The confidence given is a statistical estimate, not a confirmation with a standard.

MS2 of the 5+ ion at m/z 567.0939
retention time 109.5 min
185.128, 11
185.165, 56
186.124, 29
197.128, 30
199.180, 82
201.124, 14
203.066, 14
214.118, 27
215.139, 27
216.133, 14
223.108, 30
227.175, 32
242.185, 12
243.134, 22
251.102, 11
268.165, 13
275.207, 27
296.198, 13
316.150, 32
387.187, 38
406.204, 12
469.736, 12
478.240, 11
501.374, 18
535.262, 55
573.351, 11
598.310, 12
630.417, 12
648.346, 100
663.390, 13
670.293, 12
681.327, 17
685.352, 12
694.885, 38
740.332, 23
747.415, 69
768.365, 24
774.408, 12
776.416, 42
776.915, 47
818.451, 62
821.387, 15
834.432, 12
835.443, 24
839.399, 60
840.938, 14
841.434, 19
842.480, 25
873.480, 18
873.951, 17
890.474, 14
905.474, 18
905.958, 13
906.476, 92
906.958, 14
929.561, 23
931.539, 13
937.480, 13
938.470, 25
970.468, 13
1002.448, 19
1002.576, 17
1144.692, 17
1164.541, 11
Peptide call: ASASHQTGVVNVEYDESKADLELIKK [very likely]
Modified residues: none
Formula: C122H199N33O44
Theoretical neutral mass: 2830.4349 Da
Precursor error: -0.6 ppm
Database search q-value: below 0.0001
Protein's organism: Chlorobaculum tepidum
What each peak is: 275.21: y2; 469.74: b10++; 501.37: y4; 630.42: y5; 694.89: y12++; 740.33: b8; 776.42: y13++; 776.92: y13++ isotope; 821.39: b9-H2O; 839.40: b9; 840.94: y14++; 841.43: y14++ isotope; 890.47: y15++; 929.56: y8; 938.47: b10; 1144.69: y10

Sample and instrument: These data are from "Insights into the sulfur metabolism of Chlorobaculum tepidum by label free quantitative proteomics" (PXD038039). This one is from Chlorobaculum tepidum TLS. Recorded for this sample: material: whole cell lysate; time: 20 hours post incubation. The peptides result from digestion with trypsin. Peptide fragmentation: HCD.